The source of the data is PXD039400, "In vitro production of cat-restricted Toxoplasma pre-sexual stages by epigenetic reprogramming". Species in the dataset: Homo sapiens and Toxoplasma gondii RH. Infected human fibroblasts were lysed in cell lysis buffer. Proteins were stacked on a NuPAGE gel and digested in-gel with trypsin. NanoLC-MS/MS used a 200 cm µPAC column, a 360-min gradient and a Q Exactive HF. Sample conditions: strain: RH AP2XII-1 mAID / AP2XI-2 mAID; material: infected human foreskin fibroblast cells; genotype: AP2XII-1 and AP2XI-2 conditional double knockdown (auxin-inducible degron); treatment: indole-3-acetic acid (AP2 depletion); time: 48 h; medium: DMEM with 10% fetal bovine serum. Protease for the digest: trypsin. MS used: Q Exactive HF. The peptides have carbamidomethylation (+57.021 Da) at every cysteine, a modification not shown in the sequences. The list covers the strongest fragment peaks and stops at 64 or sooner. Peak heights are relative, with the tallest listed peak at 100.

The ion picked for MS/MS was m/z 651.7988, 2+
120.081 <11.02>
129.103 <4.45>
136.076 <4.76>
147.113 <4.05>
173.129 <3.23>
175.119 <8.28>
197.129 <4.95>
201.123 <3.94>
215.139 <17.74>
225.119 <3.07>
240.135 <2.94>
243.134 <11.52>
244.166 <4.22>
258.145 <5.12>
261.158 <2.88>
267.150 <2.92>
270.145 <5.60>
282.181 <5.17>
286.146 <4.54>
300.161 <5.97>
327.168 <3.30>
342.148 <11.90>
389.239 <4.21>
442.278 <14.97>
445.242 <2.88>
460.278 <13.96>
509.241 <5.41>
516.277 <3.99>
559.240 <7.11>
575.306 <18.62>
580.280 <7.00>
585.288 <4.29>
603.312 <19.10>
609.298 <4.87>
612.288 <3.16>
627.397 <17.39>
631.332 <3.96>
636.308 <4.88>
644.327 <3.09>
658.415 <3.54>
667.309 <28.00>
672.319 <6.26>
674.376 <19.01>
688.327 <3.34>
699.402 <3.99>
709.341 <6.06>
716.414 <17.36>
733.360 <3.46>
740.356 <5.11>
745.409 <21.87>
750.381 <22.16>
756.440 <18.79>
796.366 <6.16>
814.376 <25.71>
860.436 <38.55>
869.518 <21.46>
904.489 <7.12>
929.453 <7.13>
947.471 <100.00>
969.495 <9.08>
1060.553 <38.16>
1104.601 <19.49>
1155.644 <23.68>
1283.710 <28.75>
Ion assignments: 147.113 -> y1 +K, 261.158 -> y2 +N, 509.241 -> y4 +TM[Oxidation], 580.280 -> y5 +A, 667.309 -> y6 +S, 814.376 -> y7 +F, 342.148 -> b3 +[Gln->pyro-Glu]-QVM, 129.103 -> y1-H2O, 445.242 -> y4-CH4SO, 516.277 -> y5-CH4SO, 603.312 -> y6-CH4SO, 750.381 -> y7-CH4SO, 796.366 -> y7-H2O, 120.081 -> imm F
ID: [Gln->pyro-Glu]-QVMFFSATM[Oxidation]NK, fairly confident
Formula: C58H87N13O17S2; Theoretical neutral mass: 1301.5784 Da; Error: +3.5 ppm; Share of listed intensity explained: 20%; Bond coverage: 7 of 10; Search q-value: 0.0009; Protein's organism: Toxoplasma gondii; Precursor neutral mass: 1301.583 Da; Stretches of unproven order: Q1-M3, T8-M9
Probable second peptide in the scan: LSVLSGLGAGTQLEGKPLGR, charge 3, m/z 651.71; its peaks: 175.119 -> y1, 201.123 -> b2, 442.278 -> y4, 627.397 -> y6, 756.440 -> y7, 869.518 -> y8, 1155.644 -> y11, 1283.710 -> y13